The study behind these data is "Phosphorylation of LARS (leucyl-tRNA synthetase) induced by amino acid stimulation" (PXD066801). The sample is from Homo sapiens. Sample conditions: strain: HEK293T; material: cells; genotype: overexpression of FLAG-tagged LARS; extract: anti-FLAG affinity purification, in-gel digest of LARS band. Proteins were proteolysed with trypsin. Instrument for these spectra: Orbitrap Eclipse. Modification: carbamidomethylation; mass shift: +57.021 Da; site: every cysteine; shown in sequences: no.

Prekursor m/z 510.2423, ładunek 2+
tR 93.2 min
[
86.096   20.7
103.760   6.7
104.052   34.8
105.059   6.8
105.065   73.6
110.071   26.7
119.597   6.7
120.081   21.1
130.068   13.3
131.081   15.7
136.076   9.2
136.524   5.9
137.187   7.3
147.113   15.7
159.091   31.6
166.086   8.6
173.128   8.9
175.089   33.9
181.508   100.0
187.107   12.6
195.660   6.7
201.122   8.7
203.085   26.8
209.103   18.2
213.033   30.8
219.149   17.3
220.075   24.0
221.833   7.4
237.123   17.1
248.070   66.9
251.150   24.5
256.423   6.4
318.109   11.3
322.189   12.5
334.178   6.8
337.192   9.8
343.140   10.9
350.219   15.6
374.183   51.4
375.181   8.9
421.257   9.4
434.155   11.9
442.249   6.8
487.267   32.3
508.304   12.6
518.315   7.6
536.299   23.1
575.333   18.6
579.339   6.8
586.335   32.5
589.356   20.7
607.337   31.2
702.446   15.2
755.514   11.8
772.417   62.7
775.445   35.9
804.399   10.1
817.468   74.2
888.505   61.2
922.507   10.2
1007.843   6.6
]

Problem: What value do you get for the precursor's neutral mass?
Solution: 1018.470 Da, which is the difference m/z − 1.00728 multiplied by 2.

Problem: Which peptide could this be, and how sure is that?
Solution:
* SCWVLHAF (prob. 0.99)

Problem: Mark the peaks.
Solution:
mz,ion
86.096,imm L/I
110.071,imm H
120.081,imm F
159.091,imm W
166.086,y1
220.075,a2
237.123,y2
248.070,b2
322.189,int. LHA
350.219,int. VLH
374.183,y3
421.257,int. VLHA
434.155,b3
487.267,y4
536.299,int. WVLH
586.335,y5
772.417,y6